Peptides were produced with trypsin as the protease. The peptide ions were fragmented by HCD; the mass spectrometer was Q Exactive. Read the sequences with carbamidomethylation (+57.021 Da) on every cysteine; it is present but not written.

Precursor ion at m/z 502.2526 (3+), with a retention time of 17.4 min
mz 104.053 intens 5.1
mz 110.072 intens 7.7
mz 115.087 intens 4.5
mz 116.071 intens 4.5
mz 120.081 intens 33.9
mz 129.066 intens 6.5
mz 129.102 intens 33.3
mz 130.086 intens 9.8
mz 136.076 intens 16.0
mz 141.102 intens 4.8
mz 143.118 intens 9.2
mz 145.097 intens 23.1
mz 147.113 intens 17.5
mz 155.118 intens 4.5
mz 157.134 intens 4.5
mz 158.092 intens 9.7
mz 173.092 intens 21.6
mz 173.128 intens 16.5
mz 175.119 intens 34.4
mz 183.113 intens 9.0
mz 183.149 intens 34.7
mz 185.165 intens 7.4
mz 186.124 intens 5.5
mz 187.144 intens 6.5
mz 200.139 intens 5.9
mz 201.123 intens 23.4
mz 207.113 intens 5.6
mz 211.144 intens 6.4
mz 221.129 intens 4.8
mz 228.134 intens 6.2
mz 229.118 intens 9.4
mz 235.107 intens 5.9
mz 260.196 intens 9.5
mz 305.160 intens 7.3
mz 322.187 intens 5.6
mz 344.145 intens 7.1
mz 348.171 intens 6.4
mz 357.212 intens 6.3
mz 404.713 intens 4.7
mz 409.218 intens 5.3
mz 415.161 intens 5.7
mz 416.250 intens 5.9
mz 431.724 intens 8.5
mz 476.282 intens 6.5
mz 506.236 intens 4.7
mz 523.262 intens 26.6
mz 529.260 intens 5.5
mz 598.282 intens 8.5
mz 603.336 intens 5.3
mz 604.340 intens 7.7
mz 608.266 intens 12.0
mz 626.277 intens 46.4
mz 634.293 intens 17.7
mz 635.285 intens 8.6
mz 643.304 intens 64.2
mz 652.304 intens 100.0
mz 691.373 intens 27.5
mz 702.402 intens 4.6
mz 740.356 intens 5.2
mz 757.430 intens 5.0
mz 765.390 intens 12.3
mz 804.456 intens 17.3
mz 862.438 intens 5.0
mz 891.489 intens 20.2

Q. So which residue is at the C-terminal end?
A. Arginine (R)

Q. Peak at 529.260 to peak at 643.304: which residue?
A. Peak-to-peak difference 114.044; matches asparagine (N), residue mass 114.043.

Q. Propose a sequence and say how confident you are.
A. KDLDGNPIENSFR
Probability: 0.99

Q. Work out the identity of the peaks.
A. 652.30 y5; 643.30 b6; 626.28 b6-17; 183.15 int(PI-28); 175.12 y1; 120.08 imm. F; 523.26 y4; 201.12 int(DL-28); 634.29 y5-18; 765.39 y6; 158.09 y1-17; 229.12 int(DL); 431.72 y7^2; 305.16 y2-17; 344.15 int(DLD); 211.14 int(PI); 357.21 b3; 235.11 int(SF); 322.19 y2; 207.11 int(SF-28); 529.26 b5; 409.22 y3; 740.36 b7; 862.44 y7; 506.24 y4-17

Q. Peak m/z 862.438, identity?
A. The ion y7 gives the peak at m/z 862.438; it corresponds to the last 7 residues (PIENSFR), charge 1+.

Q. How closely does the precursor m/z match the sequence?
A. Calculated m/z: 502.2512; error: +2.8 ppm.

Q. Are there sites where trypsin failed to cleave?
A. 1, located after K1.